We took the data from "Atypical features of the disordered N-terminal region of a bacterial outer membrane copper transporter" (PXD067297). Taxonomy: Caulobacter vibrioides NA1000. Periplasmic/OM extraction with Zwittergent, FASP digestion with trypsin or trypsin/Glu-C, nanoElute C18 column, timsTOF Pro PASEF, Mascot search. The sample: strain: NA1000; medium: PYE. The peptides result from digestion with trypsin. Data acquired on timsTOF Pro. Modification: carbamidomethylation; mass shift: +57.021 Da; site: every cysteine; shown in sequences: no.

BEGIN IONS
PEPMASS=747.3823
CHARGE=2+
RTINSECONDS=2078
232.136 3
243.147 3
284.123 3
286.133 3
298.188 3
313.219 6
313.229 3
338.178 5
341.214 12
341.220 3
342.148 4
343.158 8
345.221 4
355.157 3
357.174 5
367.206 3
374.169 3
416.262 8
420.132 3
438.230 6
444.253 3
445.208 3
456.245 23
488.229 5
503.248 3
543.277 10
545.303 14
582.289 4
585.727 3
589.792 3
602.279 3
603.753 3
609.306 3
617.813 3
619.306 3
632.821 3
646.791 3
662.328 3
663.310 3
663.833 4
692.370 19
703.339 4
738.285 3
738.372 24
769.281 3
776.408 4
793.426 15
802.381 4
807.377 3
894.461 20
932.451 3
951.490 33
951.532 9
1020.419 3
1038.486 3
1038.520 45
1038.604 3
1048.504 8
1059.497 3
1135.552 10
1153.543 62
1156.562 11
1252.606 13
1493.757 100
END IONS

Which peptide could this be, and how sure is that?
- LGAVDSGTTFQ[+0.9840]ALGR (confidence 99%)

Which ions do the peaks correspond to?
[(232.136, "y2"), (345.221, "y3"), (416.262, "y4"), (545.303, "y5"), (692.370, "y6"), (793.426, "y7"), (894.461, "y8"), (951.490, "y9"), (1038.520, "y10"), (1153.543, "y11"), (1252.606, "y12"), (662.328, "y13 2+"), (341.220, "b4"), (456.245, "b5"), (543.277, "b6"), (802.381, "b9"), (1135.552, "y11-H2O"), (617.813, "y12-H2O 2+"), (438.230, "b5-H2O"), (582.289, "b7-H2O"), (738.372, "p-H2O 2+"), (1493.757, "p"), (343.158, "internal-GAVD")]

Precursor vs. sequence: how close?
The computed m/z is 747.3834; the error is therefore -1.4 ppm.

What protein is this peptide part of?
SH3 domain protein (CCNA_03169, A0A0H3CAX6), residues 153 to 167.

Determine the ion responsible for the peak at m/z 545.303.
m/z: 545.303 | Ion: y5 | Description: the last 5 residues (QALGR), charge 1+

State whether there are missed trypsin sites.
None.